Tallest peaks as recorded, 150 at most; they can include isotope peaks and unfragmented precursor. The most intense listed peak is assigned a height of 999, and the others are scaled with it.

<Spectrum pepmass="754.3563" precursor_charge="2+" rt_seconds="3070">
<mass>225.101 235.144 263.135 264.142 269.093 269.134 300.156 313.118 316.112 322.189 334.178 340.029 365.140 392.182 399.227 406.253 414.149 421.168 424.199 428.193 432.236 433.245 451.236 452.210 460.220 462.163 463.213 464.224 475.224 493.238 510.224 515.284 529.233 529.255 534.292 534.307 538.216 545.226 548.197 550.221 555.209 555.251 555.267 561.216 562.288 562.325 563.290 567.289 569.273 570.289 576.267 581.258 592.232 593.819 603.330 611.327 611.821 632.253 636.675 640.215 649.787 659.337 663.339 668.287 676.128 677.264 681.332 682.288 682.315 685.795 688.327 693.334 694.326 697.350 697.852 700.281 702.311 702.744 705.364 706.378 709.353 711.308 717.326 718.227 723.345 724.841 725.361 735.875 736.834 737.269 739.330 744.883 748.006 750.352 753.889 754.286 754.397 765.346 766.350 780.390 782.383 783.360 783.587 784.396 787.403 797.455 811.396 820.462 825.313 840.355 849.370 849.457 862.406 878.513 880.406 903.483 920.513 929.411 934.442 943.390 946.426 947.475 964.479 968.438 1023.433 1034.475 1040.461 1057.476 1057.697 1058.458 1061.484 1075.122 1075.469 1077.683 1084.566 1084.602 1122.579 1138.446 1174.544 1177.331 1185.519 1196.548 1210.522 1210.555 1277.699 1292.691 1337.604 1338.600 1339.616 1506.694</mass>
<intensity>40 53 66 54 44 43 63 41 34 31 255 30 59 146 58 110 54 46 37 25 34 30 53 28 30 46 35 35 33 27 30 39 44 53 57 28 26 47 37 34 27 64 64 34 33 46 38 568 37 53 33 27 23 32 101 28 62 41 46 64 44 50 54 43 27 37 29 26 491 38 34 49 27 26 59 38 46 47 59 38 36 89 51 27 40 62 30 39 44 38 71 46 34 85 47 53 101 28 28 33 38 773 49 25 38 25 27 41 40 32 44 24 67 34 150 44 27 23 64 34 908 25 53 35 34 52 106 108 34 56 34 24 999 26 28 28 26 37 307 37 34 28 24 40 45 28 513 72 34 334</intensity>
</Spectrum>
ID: AVYVEYTDGSFTR [0.99]
Modified residues: none | Calculated mass: 1506.6991 Da | Backbone bonds with an ion: 7 of 12 | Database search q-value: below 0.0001 | Source protein: Coagulation factor VIII-like (f8, A0A8C9ZK44) | Measured neutral mass: 1506.698 Da
Peak assignments: b3 = 334.178, y7++ = 392.182, b4 = 433.245, y4-NH3 = 493.238, y9-H2O++ = 529.233, a5 = 534.292, b5 = 562.288, y5 = 567.289, y6 = 682.315, a6 = 697.350, b6 = 725.361, y7-H2O = 765.346, y7-NH3 = 766.350, y7 = 783.360, y8-NH3 = 929.411, y8 = 946.426, y9-H2O = 1057.476, y9-NH3 = 1058.458, y9 = 1075.469, y10 = 1174.544, y11 = 1337.604, y11 13C = 1338.600

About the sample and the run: The digesting enzyme was trypsin. For these measurements the instrument was timsTOF Pro.